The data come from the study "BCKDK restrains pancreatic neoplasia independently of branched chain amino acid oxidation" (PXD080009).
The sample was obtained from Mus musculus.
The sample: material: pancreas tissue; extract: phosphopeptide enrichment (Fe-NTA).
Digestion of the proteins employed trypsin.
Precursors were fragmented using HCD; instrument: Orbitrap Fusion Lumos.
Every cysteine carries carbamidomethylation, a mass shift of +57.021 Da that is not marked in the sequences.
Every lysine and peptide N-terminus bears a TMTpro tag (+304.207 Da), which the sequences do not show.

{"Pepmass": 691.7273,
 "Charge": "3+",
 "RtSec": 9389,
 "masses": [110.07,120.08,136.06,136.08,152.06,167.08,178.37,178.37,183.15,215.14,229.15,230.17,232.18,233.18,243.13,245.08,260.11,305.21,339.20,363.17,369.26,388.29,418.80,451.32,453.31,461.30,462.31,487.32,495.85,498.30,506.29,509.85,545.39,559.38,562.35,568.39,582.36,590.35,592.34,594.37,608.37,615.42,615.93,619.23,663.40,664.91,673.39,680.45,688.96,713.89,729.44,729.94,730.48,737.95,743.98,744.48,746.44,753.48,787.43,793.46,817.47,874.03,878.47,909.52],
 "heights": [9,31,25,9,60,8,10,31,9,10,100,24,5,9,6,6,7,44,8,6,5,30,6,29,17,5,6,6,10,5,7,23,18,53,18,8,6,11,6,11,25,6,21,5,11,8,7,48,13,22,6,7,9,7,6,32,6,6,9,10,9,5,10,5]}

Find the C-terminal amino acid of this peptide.
L/I = leucine or isoleucine.

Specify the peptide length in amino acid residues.
The peptide is 12 residues long.

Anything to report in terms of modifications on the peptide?
Yes, report phosphorylation on S3.

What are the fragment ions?
y2+ +PL (229.15) | b1++ +K (369.26) | b2++ +V (418.80) | b5++ +S[+79.9663]LV (608.37) | b6++ +L (664.91) | b7++ +E (729.44) | b8++ +Q (793.46) | y3-H2O+ (339.20) | b3-H3PO4++ (453.31) | b4-H3PO4++ (509.85) | b5-H3PO4++ (559.38) | b6-H3PO4++ (615.93) | b7-H3PO4++ (680.45) | b8-H3PO4++ (744.48) | b10-H3PO4++ (874.03) | intact tag (305.21) | b7++ iso1 (729.94)

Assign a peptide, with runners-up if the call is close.
KVS[+79.9663]LVLEQMQPL
Posterior probability: 0.99
Other candidates: nothing close